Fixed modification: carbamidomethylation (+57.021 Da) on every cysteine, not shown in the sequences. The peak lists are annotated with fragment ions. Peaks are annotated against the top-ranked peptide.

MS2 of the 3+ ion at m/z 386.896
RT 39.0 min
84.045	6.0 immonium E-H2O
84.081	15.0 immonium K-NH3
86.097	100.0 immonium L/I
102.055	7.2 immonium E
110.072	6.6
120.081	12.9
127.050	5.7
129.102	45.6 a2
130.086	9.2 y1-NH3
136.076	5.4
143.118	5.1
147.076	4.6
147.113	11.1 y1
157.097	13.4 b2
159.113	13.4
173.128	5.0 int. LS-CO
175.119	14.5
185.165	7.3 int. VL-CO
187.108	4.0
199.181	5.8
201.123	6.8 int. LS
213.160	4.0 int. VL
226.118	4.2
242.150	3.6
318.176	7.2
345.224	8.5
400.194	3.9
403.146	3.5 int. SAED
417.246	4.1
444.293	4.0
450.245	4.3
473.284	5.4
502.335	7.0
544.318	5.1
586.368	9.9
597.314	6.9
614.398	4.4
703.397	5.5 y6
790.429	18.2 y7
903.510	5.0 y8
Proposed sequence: VGVLSAEDLKK
Estimated confidence: almost certain
Calculated mass: 1157.6656 Da | Explained intensity: 63% | Backbone bonds with an ion: 5 of 10 | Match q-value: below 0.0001 | Protein match: Sulfite oxidase (suox, A0A8C4EDH6) | Location: 166-176 | Precursor neutral mass: 1157.666 Da | Order taken from the database: V1-G2, A6-K10

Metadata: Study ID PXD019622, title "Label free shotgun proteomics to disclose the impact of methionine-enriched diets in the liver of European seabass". Material from Dicentrarchus labrax was analysed. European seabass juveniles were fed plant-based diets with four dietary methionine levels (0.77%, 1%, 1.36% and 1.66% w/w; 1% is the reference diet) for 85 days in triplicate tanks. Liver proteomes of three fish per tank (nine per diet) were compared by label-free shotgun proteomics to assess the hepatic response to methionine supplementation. Sample conditions: material: liver; time: 85 days of feeding. Enzymatic digestion was performed using trypsin. The spectra were recorded on Q Exactive.